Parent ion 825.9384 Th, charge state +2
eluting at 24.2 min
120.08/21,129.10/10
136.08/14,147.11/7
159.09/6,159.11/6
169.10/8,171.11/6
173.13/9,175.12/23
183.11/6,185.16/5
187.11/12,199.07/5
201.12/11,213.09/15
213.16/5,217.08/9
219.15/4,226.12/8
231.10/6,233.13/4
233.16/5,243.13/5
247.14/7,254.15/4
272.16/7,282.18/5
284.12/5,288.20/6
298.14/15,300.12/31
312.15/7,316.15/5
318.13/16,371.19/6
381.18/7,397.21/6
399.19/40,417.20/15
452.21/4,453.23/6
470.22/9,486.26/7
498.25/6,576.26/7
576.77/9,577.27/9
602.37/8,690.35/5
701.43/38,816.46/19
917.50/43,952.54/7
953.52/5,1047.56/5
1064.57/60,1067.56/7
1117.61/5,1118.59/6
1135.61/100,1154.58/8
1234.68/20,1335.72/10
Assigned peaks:
175.12	y1
288.20	y2
602.37	y5
701.43	y6
816.46	y7
917.50	y8
1064.57	y9
1135.61	y10
1234.68	y11
1335.72	y12
187.11	b2
316.15	b3
417.20	b4
1117.61	y10-H2O
1118.59	y10-NH3
169.10	b2-H2O
298.14	b3-H2O
399.19	b4-H2O
498.25	b5-H2O
159.11	a2
171.11	internal VA
173.13	internal TV-CO
183.11	internal TV-H2O
199.07	internal SE-H2O
201.12	internal TV
213.09	internal ET-H2O
217.08	internal SE
231.10	internal ET
254.15	internal TVA-H2O
272.16	internal TVA
300.12	internal SET-H2O
318.13	internal SET
120.08	imm(F)
Candidates:
1) VSETVAFTDVNSILR [0.99]
Modified residues: none; Calculated monoisotopic mass: 1649.8625 Da; Precursor error: -0.1 ppm; Bonds covered: 11 of 14; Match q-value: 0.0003; Neutral mass: 1649.862 Da

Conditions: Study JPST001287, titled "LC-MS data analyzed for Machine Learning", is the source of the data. Species: Mus musculus. The sample: strain: C57BL/6; material: liver; health: healthy adult male; extract: tryptic and Lys-C peptides. Cleavage enzyme: trypsin. These spectra were measured on Q Exactive.